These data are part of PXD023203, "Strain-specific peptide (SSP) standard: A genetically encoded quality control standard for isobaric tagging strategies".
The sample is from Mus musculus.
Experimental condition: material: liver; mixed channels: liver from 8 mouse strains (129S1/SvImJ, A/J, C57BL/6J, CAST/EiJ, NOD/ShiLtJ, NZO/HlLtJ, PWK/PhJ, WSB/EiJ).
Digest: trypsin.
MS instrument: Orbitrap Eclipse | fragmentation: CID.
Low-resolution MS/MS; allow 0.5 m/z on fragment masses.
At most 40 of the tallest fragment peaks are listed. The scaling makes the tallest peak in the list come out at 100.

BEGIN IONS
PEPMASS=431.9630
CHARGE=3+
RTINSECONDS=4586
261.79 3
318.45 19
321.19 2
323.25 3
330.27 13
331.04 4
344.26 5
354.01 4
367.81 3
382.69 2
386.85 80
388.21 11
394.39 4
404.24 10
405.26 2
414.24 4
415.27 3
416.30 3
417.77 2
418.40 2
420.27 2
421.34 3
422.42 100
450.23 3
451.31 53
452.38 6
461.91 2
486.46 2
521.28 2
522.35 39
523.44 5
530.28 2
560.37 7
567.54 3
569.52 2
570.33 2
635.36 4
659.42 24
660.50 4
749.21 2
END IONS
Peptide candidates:
* [+304.2071]-GVVVLAK[+304.2071] - very likely, 95%
Chemical formula: C48[13C]14H110N10[15N]4O14 | Precursor error: -0.4 ppm | Matched intensity: 80% | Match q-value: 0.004
Fragment assignments:
ion	m/z
y3^2+	318.45
b4^2+	330.27
y4^2+	367.81
b5^2+	386.85
b6^2+	422.42
y1	451.31
y1 M+1	452.38
y2	522.35
y2 M+1	523.44
b3	560.37
y3	635.36
b4	659.42
b4 M+1	660.50